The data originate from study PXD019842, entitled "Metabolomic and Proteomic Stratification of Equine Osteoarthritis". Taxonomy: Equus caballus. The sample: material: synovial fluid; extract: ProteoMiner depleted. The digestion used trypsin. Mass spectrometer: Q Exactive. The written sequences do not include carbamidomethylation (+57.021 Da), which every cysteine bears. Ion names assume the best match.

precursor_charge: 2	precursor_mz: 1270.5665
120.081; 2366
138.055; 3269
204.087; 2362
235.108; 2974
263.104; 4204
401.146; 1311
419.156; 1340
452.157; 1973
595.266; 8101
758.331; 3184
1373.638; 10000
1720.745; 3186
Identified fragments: 595.27 y4, 758.33 y5, 1373.64 y11, 1720.75 y14, 263.10 b2, 419.16 b4-18, 235.11 a2, 120.08 immonium F
Sequences that fit:
1. DFSSVQGVSMEPGTFNVYPCYR (prob. 0.60)
2. another sequence or form (prob. 0.40)
Observed mass: 2539.118 Da